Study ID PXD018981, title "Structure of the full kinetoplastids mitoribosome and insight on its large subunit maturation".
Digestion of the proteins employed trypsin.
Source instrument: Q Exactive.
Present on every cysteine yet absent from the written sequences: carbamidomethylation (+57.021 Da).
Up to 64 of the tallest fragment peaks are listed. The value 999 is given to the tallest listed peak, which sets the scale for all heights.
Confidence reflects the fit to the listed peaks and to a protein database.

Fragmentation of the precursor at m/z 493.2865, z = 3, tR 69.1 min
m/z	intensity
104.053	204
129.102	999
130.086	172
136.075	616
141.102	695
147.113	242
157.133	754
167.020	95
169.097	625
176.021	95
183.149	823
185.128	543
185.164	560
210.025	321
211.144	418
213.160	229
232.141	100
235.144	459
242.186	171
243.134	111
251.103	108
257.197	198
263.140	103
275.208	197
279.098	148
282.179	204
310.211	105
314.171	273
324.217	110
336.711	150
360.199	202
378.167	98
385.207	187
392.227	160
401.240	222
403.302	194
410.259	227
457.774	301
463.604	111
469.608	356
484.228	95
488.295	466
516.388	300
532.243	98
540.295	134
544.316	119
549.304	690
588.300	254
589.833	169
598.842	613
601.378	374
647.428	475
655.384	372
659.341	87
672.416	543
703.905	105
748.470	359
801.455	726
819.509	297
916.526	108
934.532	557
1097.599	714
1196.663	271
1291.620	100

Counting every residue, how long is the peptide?
Residues: 13.

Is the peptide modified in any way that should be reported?
None.

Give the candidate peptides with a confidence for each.
APIVYDATMLKKK
How sure: 99%
Alternative assignments: -

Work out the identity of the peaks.
y1 (147.113), y2 (275.208), y3 (403.302), y4 (516.388), y5 (647.428), y5++ (324.217), y6 (748.470), y7 (819.509), y7++ (410.259), y8 (934.532), y9 (1097.599), y9++ (549.304), y10 (1196.663), y10++ (598.842), y11++ (655.384), y12++ (703.905), y12+++ (469.608), b2 (169.097), b3 (282.179), b5 (544.316), b6 (659.341), y1-H2O (129.102), y1-NH3 (130.086), y2-H2O (257.197), y8-H2O (916.526), y9-H2O++ (540.295), y10-H2O++ (589.833), a2 (141.102), internal-PI-CO (183.149), internal-IV-CO (185.164), internal-PI (211.144), internal-IV (213.160), internal-VY-CO (235.144), internal-LK (242.186), internal-YD-CO (251.103), internal-VY (263.140), internal-YD (279.098), internal-PIV (310.211), internal-VYD (378.167), internal-PIVYD (588.300), imm M (104.053), imm Y (136.075)